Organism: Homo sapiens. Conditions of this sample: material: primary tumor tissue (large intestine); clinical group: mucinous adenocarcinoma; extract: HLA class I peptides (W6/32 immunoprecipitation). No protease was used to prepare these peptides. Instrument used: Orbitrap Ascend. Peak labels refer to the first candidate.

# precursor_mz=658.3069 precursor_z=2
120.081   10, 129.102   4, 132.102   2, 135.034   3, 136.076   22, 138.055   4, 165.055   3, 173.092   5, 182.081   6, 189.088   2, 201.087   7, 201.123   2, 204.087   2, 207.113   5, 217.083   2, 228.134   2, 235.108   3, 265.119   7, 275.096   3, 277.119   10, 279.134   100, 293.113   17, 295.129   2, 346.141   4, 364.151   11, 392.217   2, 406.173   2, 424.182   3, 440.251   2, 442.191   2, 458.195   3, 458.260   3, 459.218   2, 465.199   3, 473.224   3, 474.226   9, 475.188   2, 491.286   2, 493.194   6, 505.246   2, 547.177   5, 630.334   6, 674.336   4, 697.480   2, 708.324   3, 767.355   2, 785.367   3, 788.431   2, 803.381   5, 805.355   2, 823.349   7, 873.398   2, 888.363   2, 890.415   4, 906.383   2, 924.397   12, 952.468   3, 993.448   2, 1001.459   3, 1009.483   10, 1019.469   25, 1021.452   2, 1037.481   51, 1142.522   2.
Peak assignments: y1 (182.081); y2 (279.134); y3 (392.217); y8 (952.468); b2 (235.108); b3 (364.151); b6 (708.324); b7 (823.349); b8 (924.397); b9 (1037.481); b3-H2O (346.141); b8-H2O (906.383); b9-H2O (1019.469); a2 (207.113); a9 (1009.483); SE-CO internal (189.088); SE internal (217.083); KDTL internal (458.260); immonium F (120.081); immonium Y (136.076)
Hits:
1. FSESEKDTLPY: 0.99
Mods: none | Formula: C59H86N12O22 | Intensity explained: 64% | From protein: Serine/threonine-protein kinase Nek9 (NEK9, Q8TD19) | Protein's organism: Homo sapiens | Measured neutral mass: 1314.599 Da | Residues whose order the peaks leave open: F1-S2, S4-K6